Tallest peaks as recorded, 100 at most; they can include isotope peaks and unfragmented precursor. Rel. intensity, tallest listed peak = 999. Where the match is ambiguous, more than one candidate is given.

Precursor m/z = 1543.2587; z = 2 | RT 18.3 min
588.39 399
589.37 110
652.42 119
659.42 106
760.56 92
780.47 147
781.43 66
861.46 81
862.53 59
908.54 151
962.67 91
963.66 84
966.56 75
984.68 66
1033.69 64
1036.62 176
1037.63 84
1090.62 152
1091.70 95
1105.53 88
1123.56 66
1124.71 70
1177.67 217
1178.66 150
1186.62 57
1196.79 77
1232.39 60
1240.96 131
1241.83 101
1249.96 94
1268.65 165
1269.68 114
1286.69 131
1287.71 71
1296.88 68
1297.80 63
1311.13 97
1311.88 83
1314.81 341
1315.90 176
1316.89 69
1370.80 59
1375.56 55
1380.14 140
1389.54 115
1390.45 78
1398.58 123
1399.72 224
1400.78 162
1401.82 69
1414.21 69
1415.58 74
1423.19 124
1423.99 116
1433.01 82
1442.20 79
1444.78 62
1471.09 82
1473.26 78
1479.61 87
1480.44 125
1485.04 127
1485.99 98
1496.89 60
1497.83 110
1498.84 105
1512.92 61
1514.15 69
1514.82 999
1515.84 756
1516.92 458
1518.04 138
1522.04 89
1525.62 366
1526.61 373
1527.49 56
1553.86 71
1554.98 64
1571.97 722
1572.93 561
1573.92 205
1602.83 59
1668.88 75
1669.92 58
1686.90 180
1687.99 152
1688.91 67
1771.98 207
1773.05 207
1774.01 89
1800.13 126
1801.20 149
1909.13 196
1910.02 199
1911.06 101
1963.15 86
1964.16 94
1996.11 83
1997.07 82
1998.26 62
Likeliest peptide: AAVSHWQQQSYLDSGIHSGATTTAPSLSGK
P(correct): 99%
Mods: none
Theoretical neutral mass: 3084.4901 Da
Precursor error: +4.1 ppm
Matched intensity: 63%
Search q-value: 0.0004
Source protein: Catenin beta-1 (CTNNB1, P35222)
Observed mass: 3084.503 Da
Assigned peaks: 1514.82 -> b13; 1515.84 -> b13 isotope; 1571.97 -> y17; 1572.93 -> y17 isotope; 588.39 -> y6; 1314.81 -> y14; 1399.72 -> b12; 1177.67 -> y13; 1771.98 -> b16; 1773.05 -> b16 isotope; 1910.02 -> b17 isotope; 1909.13 -> b17; 1686.90 -> y18; 1036.62 -> b9; 1315.90 -> y14 isotope; 1268.65 -> b11-18; 1400.78 -> b12 isotope; 1090.62 -> y12; 1687.99 -> y18 isotope; 908.54 -> b8; 1178.66 -> y13 isotope; 1801.20 -> y19 isotope; 780.47 -> b7; 1286.69 -> b11; 1800.13 -> y19; 652.42 -> b6; 589.37 -> y6 isotope; 1497.83 -> b13-17; 659.42 -> y7; 1498.84 -> b13-17 isotope; 1091.70 -> y12 isotope; 1964.16 -> y20 isotope; 760.56 -> y8; 962.67 -> y10; 1105.53 -> b10-18; 1963.15 -> y20; 1037.63 -> b9 isotope; 1996.11 -> b18; 1997.07 -> b18 isotope; 861.46 -> y9; 1668.88 -> y18-18; 1287.71 -> b11 isotope; 1553.86 -> y17-18; 1296.88 -> y14-18; 781.43 -> b7 isotope; 1123.56 -> b10; 1554.98 -> y17-18 isotope; 1033.69 -> y11; 1496.89 -> b13-18

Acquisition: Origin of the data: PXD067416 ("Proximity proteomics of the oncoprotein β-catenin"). Organism of origin: Homo sapiens. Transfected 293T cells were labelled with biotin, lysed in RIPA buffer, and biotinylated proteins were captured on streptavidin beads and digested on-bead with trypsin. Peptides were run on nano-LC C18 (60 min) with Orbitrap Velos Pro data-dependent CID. Sample details: strain: HEK293T; material: cells, streptavidin pull-down of biotinylated proteins; genotype: BioID-CTNNB1 fusion, transient; treatment: biotin; dose: 50 µM biotin; time: 18 h biotin labelling; medium: DMEM with 10% fetal bovine serum. Digestion enzyme: trypsin. Note that the data were acquired on LTQ Orbitrap Velos with CID fragmentation. Expect fragment mass errors of up to 0.5 m/z.